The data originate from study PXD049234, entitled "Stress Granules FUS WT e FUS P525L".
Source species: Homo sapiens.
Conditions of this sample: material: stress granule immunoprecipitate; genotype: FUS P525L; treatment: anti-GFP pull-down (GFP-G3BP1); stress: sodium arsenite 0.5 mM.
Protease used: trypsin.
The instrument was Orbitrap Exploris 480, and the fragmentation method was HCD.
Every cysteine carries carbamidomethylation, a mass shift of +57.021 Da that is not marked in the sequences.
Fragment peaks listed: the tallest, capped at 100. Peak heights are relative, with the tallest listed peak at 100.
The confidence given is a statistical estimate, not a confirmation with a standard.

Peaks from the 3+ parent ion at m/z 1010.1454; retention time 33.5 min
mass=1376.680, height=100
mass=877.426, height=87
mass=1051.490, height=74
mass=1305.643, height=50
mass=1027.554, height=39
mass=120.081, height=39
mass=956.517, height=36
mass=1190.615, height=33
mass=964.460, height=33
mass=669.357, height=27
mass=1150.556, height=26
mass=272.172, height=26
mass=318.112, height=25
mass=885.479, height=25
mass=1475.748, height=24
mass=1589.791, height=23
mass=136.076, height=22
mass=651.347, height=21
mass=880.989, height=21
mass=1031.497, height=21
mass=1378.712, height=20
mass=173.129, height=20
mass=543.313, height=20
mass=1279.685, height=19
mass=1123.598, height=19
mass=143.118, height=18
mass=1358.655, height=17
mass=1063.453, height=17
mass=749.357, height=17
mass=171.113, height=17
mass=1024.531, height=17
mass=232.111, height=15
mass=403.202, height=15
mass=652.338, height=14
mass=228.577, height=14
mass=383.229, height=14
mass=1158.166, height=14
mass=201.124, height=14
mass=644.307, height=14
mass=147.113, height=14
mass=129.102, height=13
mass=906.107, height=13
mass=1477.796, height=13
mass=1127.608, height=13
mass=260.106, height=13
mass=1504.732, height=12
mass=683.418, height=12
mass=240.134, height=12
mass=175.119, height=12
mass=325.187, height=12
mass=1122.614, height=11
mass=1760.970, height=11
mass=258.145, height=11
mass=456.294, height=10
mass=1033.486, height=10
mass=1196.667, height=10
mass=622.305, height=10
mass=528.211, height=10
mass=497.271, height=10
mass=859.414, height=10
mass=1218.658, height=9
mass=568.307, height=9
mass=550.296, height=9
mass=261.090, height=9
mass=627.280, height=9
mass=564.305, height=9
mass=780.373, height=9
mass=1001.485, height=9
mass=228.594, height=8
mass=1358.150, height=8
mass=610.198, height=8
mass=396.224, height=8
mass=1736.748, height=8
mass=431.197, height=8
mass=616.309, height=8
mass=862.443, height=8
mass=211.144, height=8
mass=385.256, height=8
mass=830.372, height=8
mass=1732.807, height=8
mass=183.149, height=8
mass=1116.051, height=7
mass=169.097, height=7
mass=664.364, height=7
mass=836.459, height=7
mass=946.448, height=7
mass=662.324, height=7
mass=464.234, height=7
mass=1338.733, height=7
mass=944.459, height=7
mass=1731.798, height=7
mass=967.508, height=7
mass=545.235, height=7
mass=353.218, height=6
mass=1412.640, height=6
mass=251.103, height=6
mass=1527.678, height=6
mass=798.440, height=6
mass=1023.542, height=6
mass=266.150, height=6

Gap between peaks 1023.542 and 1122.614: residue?
Observed difference: 99.072. Matching residue: valine (V). Residue mass: 99.068.

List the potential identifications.
PLNATATPLSGVSYEDDFVSSPGTGTSTEK [0.99]

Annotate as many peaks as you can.
ion	m/z
Imm-F	120.081
y1-H2O	129.102
Imm-Y	136.076
y1	147.113
a2	183.149
b2	211.144
y2-H2O	258.145
b3	325.187
internal ATPL	383.229
b4	396.224
y4	464.234
b5	497.271
b6-H2O	550.296
b6	568.307
y6	622.305
b7-H2O	651.347
b7	669.357
y8	780.373
y9-H2O	859.414
y9	877.426
y10-H2O	946.448
y10	964.460
b11	1023.542
y11-H2O	1033.486
y11	1051.490
b12	1122.614
y12	1150.556
y14	1412.640
y15	1527.678
b17	1731.798
b17 iso1	1732.807

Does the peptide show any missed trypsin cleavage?
No missed sites.

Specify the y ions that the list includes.
y1, y4, y6, y8, y9, y10, y11, y12, y14 and y15.